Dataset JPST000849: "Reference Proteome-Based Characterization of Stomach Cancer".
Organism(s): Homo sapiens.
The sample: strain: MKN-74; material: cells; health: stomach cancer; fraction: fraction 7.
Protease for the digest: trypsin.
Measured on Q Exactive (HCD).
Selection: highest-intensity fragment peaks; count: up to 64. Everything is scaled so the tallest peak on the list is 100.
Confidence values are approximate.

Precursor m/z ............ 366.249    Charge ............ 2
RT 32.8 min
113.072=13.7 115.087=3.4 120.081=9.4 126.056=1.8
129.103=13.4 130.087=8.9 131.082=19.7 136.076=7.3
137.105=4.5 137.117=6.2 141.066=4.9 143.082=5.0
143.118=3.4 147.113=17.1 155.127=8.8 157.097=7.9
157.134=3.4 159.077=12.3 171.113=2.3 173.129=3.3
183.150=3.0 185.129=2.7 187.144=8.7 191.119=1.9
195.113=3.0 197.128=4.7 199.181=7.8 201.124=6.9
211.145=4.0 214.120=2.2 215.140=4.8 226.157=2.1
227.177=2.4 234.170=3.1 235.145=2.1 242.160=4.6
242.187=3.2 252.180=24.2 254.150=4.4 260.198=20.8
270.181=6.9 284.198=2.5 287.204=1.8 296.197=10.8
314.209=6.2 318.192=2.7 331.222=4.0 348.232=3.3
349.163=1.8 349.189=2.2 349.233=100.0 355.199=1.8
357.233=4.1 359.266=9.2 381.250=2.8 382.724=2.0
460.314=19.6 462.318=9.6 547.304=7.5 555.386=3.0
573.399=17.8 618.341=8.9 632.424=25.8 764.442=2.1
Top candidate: VGIIPPK(+8)
Estimated confidence: confident, 99%
Elemental formula: C29[13C]6H62N6[15N]2O8; Calculated mass: 730.4833 Da; Backbone bonds with an ion: 6 of 6; Protein: 26S proteasome regulatory subunit 10B (PSMC6, P62333); Stretches of unproven order: none
Peak assignments: 155.127 (y1) | 252.180 (y2) | 349.233 (y3) | 462.318 (y4) | 632.424 (y6) | 157.097 (b2) | 270.181 (b3) | 137.117 (y1-H2O) | 234.170 (y2-H2O) | 331.222 (y3-H2O) | 129.103 (a2) | 242.187 (a3) | 284.198 (int(GII)) | 381.250 (int(GIIP))